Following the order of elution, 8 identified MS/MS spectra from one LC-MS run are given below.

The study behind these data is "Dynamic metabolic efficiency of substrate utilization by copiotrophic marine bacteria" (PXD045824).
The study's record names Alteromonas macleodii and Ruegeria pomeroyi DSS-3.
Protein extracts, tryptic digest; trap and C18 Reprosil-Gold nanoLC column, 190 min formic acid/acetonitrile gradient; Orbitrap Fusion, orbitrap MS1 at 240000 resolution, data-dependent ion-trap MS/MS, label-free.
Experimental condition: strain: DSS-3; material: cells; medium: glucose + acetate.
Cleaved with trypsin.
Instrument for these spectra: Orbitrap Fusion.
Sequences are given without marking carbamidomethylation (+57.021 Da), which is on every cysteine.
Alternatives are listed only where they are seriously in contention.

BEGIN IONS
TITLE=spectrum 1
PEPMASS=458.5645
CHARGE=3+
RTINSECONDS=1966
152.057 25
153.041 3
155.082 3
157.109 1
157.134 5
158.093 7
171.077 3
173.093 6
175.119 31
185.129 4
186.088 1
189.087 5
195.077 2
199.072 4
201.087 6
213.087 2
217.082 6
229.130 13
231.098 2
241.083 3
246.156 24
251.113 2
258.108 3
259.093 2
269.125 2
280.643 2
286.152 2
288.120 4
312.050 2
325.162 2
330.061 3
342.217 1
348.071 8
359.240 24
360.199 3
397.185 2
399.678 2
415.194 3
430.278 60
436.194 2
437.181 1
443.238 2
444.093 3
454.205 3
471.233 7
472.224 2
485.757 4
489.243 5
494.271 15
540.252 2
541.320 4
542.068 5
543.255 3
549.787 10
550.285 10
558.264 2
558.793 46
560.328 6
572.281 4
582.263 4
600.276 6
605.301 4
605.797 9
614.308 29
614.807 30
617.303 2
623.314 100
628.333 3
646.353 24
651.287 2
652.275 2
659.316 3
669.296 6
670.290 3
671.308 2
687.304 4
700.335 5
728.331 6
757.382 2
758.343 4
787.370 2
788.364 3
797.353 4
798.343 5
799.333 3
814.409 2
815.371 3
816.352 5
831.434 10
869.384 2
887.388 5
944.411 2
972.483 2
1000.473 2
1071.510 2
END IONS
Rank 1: GAEERGQSEAIAR (confidence 99%)
Error: +1.6 ppm
Intensity explained: 77%
Cleavages seen: 11 of 12
Marked peaks: 623.314 = y11++ | 430.278 = y4 | 558.793 = y10++ | 175.119 = y1 | 614.807 = y11-NH3++ | 614.308 = y11-H2O++ | 359.240 = y3 | 246.156 = y2 | 646.353 = y6 | 494.271 = y9++ | 229.130 = y2-NH3 | 550.285 = y10-NH3++ | 549.787 = y10-H2O++ | 831.434 = y8 | 471.233 = int. ERGQ | 158.093 = y1-NH3 | 217.082 = int. SE | 600.276 = b6 | 173.093 = int. AE-CO | 728.331 = b7 | 201.087 = int. AE | 798.343 = b8-NH3 | 157.134 = int. AI-CO | 189.087 = int. SE-CO | 700.335 = a7 | 288.120 = int. SEA | 572.281 = a6 | 485.757 = y9-NH3++ | 797.353 = b8-H2O | 582.263 = b6-H2O | 185.129 = int. AI | 199.072 = int. SE-H2O | 415.194 = int. EER | 815.371 = b8 | 241.083 = int. EE-H2O | 258.108 = b3 | 543.255 = b5 | 286.152 = int. ER | 814.409 = y8-NH3 | 944.411 = b9 | 787.370 = a8 | 397.185 = int. EER-H2O | 399.678 = b8-NH3++ | 259.093 = int. EE | 757.382 = y7-NH3 | 231.098 = int. EE-CO | 342.217 = y3-NH3 | 186.088 = int. GQ | 157.109 = y1-H2O

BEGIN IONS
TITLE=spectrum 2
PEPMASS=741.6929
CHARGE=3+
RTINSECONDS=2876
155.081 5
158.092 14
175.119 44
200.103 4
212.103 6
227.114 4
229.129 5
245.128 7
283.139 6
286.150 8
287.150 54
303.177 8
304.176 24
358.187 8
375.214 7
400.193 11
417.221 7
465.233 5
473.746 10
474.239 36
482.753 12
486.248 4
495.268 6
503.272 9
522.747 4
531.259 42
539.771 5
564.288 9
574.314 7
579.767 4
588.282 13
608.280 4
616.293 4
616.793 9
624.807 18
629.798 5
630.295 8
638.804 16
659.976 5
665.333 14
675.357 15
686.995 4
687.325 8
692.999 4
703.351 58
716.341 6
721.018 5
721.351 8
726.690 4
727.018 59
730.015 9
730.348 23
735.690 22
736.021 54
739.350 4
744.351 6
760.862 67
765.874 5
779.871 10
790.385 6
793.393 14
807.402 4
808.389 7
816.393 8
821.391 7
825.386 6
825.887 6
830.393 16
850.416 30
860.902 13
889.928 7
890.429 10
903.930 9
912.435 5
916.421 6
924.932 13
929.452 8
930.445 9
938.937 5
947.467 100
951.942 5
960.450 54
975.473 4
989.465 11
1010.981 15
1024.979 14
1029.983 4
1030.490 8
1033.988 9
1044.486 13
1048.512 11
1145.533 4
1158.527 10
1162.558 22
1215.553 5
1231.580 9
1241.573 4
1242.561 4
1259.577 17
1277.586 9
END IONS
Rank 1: FRAQAESRDNTPGGATFNGAR (confidence 99%)
Error: -0.4 ppm
Intensity explained: 78%
Cleavages seen: 19 of 20
Marked peaks: 947.467 = y10 | 760.862 = y15++ | 703.351 = b6 | 736.021 = p-NH3+++ | 287.150 = b2-NH3 | 960.450 = y19++ | 175.119 = y1 | 531.259 = b9++ | 474.239 = y10++ | 850.416 = y9 | 304.176 = b2 | 1162.558 = y12 | 735.690 = p-H2O+++ | 1259.577 = b11-NH3 | 638.804 = b11++ | 830.393 = b16++ | 675.357 = a6 | 158.092 = y1-NH3 | 665.333 = y6 | 793.393 = y8 | 1024.979 = b20++ | 860.902 = y17++ | 924.932 = y18++ | 588.282 = b10++ | 1044.486 = b9-NH3 | 989.465 = b19++ | 1048.512 = y11 | 400.193 = y4-NH3 | 1158.527 = b10-NH3 | 779.871 = b15++ | 473.746 = b8++ | 564.288 = y5 | 930.445 = y10-NH3 | 1277.586 = y13 | 903.930 = b17++ | 503.272 = b4 | 286.150 = y3-NH3 | 358.187 = b3-NH3 | 630.295 = b11-NH3++ | 929.452 = b8-NH3 | 687.325 = b12++ | 303.177 = y3 | 1030.490 = y20-NH3++ iso1 | 821.391 = b16-H2O++ | 417.221 = y4 | 574.314 = b5 | 375.214 = b3 | 744.351 = b14++ | 825.887 = y16++ iso1 | 790.385 = b7 | 283.139 = int. PGGA | 212.103 = int. PGG | 916.421 = y18-NH3++ | 825.386 = y16++ | 155.081 = int. PG | 629.798 = b11-H2O++ | 951.942 = b18-H2O++ | 229.129 = y2-NH3 | 465.233 = b8-NH3++ | 579.767 = b10-NH3++ | 522.747 = b9-NH3++ | 200.103 = int. AQ | 1145.533 = y12-NH3 | 1029.983 = y20-NH3++ | 486.248 = b4-NH3

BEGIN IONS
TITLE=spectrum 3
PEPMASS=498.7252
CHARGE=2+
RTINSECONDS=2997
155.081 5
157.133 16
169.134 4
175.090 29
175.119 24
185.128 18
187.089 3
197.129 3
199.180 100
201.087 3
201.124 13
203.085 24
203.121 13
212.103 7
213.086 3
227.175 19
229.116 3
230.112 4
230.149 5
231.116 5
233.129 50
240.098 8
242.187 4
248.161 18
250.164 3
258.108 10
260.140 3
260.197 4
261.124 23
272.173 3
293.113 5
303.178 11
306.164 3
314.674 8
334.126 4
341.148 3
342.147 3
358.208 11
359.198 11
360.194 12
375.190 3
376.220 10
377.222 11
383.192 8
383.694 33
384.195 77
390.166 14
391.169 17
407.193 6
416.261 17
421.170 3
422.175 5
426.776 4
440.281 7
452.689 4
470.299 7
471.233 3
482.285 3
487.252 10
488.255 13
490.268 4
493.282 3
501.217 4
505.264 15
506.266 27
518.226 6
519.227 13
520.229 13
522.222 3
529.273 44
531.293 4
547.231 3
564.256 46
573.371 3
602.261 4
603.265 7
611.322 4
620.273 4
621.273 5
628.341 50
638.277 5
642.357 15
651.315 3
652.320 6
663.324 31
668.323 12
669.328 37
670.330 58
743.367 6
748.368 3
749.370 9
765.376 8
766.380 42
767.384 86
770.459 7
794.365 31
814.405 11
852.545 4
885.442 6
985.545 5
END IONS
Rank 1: AMMVGNSMR (confidence 90%)
Error: +0.8 ppm
Intensity explained: 14%
Cleavages seen: 4 of 8
Marked peaks: 564.256 = y5 | 794.365 = y7 | 663.324 = y6 | 175.090 = a2 | 203.085 = b2 | 175.119 = y1 | 334.126 = b3 | 547.231 = y5-NH3

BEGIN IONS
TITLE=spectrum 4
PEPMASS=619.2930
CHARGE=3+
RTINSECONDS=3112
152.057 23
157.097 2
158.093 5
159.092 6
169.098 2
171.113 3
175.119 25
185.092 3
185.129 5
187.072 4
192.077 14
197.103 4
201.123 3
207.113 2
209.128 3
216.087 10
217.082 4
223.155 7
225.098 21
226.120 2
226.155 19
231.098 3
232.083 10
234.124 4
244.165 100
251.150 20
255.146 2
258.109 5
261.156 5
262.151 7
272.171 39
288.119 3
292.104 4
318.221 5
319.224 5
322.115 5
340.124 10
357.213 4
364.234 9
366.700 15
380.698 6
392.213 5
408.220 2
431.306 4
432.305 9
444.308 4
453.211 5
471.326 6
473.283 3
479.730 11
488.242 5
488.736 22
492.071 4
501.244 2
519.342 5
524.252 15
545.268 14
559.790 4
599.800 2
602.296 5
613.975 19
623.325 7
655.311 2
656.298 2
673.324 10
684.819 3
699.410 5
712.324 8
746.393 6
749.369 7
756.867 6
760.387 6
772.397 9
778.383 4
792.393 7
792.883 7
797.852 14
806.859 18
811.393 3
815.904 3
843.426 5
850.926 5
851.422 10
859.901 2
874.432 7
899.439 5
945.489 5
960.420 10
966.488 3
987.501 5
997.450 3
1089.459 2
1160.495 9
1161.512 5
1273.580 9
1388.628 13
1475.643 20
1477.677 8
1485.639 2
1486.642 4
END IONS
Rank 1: HSDIAELRDTTEEDPK (confidence 99%)
Error: -1.3 ppm
Intensity explained: 27%
Cleavages seen: 8 of 15
Marked peaks: 244.165 = y2 | 225.098 = b2 | 226.155 = y2-H2O | 806.859 = b14++ | 524.252 = b5 | 797.852 = b14-H2O++ | 340.124 = b3 | 488.242 = y4 | 453.211 = b4 | 602.296 = y10++ | 322.115 = b3-H2O | 197.103 = a2 | 684.819 = b12++ | 859.901 = y15++
Apparently also in the isolation window: SSTDMQHNIAVQGPESR (3+, m/z 619.62): 175.119 = y1 | 262.151 = y2 | 545.268 = y5 | 673.324 = y6 | 772.397 = y7 | 843.426 = y8

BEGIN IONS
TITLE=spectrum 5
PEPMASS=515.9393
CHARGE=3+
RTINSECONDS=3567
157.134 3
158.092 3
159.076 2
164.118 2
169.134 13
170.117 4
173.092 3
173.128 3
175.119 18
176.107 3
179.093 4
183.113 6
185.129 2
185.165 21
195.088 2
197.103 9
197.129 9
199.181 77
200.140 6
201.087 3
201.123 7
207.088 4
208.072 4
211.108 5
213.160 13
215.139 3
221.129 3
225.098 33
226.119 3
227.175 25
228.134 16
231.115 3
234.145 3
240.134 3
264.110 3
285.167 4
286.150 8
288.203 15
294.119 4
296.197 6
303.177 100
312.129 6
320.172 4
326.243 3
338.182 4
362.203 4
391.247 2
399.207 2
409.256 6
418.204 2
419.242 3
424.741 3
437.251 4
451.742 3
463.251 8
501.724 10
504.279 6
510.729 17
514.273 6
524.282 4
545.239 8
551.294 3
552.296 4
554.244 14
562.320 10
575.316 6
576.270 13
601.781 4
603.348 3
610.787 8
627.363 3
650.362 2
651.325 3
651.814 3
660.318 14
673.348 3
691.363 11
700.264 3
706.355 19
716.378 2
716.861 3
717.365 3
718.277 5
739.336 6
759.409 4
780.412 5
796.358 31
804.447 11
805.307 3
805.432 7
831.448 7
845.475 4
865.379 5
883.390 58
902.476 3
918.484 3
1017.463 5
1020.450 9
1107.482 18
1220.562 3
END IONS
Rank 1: IIVLSHSGYGTDQR (confidence 99%)
Error: +0.9 ppm
Intensity explained: 66%
Cleavages seen: 12 of 13
Marked peaks: 303.177 = y2 | 199.181 = a2 | 883.390 = y8 | 225.098 = int. SH | 796.358 = y7 | 227.175 = b2 | 185.165 = int. IV-CO | 175.119 = y1 | 1107.482 = y10 | 510.729 = y9++ | 554.244 = y10++ | 660.318 = y12++ | 213.160 = int. IV | 576.270 = y5 | 501.724 = y9-H2O++ | 197.103 = int. SH-CO | 1020.450 = y9 | 610.787 = y11++ | 545.239 = y10-H2O++ | 286.150 = y2-NH3 | 201.123 = int. LS | 739.336 = y6 | 183.113 = int. LS-H2O | 312.129 = int. SHS | 865.379 = y8-H2O | 294.119 = int. SHS-H2O | 338.182 = int. LSH | 285.167 = y2-H2O | 320.172 = int. LSH-H2O | 207.088 = int. SH-H2O | 437.251 = int. VLSH | 601.781 = y11-H2O++ | 1220.562 = y11 | 158.092 = y1-NH3 | 173.128 = int. LS-CO | 717.365 = y13++ iso1 | 716.861 = y13++ | 326.243 = b3 | 159.076 = int. GT | 418.204 = y3
Apparently also in the isolation window: GAPVMATDLR (2+, m/z 515.77): 226.119 = b3 | 288.203 = y2 | 504.279 = y4 | 575.316 = y5 | 706.355 = y6 | 902.476 = y8

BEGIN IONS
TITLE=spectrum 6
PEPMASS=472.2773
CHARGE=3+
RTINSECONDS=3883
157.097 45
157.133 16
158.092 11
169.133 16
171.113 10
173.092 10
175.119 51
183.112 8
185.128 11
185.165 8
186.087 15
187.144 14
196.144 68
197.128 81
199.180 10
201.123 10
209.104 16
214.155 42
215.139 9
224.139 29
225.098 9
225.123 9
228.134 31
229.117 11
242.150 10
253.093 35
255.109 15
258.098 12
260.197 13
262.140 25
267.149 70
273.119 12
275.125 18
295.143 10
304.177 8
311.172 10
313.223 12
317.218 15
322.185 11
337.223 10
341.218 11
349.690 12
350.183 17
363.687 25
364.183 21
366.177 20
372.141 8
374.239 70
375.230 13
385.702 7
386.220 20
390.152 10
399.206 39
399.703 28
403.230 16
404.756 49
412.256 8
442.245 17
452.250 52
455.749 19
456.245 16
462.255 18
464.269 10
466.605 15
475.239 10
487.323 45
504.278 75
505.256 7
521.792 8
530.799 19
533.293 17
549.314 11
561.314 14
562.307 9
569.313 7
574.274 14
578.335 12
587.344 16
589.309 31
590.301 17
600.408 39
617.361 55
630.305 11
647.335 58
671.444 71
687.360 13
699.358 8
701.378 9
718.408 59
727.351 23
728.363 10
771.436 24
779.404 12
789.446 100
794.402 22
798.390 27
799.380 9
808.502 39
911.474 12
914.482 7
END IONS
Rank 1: QIIDHHALIGGLK (confidence 99%)
Error: +0.6 ppm
Intensity explained: 39%
Cleavages seen: 9 of 12
Marked peaks: 671.444 = y7 | 374.239 = y4 | 452.250 = b4-H2O | 404.756 = y8++ | 487.323 = y5 | 214.155 = a2 | 600.408 = y6 | 399.206 = b7-H2O++ | 808.502 = y8 | 589.309 = b5-H2O | 228.134 = int. IGG | 224.139 = b2-H2O | 399.703 = b7-NH3++ | 798.390 = b7-NH3 | 363.687 = b6-H2O++ | 727.351 = b6-NH3 | 364.183 = b6-NH3++ | 366.177 = int. IDH | 455.749 = b8-H2O++ | 530.799 = y10++ | 456.245 = b8-NH3++ | 587.344 = y11++ | 466.605 = p-NH3+++ | 317.218 = y3 | 260.197 = y2 | 911.474 = b8-NH3 | 578.335 = y11-H2O++ | 322.185 = int. HAL | 341.218 = int. LIGG | 337.223 = b3-H2O | 390.152 = int. DHH | 242.150 = b2 | 225.123 = b2-NH3 | 521.792 = y10-H2O++ | 569.313 = b11-H2O++
Apparently also in the isolation window: FFNASLDK (2+, m/z 471.24): 262.140 = y2 | 295.143 = b2 | 462.255 = y4 | 533.293 = y5 | 647.335 = y6 | 794.402 = y7

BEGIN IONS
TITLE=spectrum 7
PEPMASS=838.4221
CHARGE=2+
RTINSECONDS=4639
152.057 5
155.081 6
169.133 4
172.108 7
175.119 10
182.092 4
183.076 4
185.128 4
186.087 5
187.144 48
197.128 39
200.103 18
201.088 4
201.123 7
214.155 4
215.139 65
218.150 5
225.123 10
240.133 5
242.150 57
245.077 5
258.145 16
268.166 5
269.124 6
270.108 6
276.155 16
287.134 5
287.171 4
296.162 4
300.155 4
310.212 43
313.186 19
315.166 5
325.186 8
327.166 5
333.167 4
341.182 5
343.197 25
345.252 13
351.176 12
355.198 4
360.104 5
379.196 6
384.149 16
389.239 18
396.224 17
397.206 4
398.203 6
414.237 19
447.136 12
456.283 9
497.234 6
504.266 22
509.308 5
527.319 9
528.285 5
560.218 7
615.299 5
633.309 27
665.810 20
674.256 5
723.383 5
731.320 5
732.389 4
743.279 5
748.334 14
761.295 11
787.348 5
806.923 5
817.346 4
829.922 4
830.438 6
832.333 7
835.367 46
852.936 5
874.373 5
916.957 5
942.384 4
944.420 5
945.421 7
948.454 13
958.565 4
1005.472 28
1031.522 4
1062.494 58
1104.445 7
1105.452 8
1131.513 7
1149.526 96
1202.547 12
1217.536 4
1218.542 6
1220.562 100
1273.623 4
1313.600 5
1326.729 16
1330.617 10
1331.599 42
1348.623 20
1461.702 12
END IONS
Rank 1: ITIQASGGLSDEDIEK (confidence 99%)
Error: -0.9 ppm
Intensity explained: 74%
Cleavages seen: 13 of 15
Marked peaks: 1220.562 = y12 | 1149.526 = y11 | 215.139 = b2 | 1062.494 = y10 | 242.150 = int. IQ | 187.144 = a2 | 835.367 = y7 | 310.212 = b3-H2O | 1331.599 = y13-NH3 | 197.128 = b2-H2O | 1005.472 = y9 | 633.309 = y5 | 343.197 = int. TIQ | 504.266 = y4 | 1348.623 = y13 | 665.810 = y13-H2O++ | 313.186 = int. IQA | 414.237 = int. TIQA | 389.239 = y3 | 200.103 = int. QA | 276.155 = y2 | 258.145 = y2-H2O | 748.334 = y6 | 948.454 = y8 | 447.136 = int. SDED | 1461.702 = y14 | 1202.547 = y12-H2O | 1330.617 = y13-H2O | 527.319 = b5 | 456.283 = b4 | 325.186 = int. TIQ-H2O | 172.108 = int. QA-CO | 1131.513 = y11-H2O | 201.123 = int. LS | 269.124 = int. QAS-H2O | 245.077 = int. DE | 509.308 = b5-H2O | 615.299 = y5-H2O | 287.134 = int. QAS | 315.166 = int. SGGL | 360.104 = int. DED | 214.155 = int. IQ-CO

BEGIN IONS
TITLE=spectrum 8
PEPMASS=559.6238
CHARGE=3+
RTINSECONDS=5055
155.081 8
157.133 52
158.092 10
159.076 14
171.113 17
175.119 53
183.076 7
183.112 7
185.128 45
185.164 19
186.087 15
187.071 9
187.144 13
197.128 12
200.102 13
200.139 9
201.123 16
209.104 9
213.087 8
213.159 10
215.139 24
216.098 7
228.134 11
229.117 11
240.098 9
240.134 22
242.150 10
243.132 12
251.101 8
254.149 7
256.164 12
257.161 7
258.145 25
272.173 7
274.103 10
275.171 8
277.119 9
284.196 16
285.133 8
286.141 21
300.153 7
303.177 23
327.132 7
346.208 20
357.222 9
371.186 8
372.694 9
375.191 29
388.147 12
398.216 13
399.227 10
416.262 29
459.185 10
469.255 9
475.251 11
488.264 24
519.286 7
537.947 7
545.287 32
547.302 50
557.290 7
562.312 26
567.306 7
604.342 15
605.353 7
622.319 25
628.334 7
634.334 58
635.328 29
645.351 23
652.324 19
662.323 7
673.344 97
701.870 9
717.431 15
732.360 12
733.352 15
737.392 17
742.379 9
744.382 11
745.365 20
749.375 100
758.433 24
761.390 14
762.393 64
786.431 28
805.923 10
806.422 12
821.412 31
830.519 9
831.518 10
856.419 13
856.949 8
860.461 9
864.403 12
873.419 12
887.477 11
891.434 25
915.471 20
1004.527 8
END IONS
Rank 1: RVTMGQLEQSMIQR (confidence 99%)
Error: -0.1 ppm
Intensity explained: 36%
Cleavages seen: 11 of 13
Marked peaks: 673.344 = b6 | 762.393 = y6 | 634.334 = y5 | 175.119 = y1 | 547.302 = y4 | 545.287 = b5 | 416.262 = y3 | 786.431 = b7 | 891.434 = y7 | 758.433 = a7 | 488.264 = b4 | 303.177 = y2 | 645.351 = a6 | 745.365 = y6-NH3 | 915.471 = b8 | 873.419 = y7-H2O | 744.382 = y6-H2O | 887.477 = a8 | 158.092 = y1-NH3 | 357.222 = b3 | 372.694 = y6-H2O++ | 1004.527 = y8
Apparently also in the isolation window: ALVASDANIAQFEAQK (3+, m/z 559.29): 185.128 = b2 | 275.171 = y2 | 284.196 = b3 | 346.208 = y3 | 475.251 = y4 | 557.290 = b6 | 622.319 = y5 | 628.334 = b7 | 821.412 = y7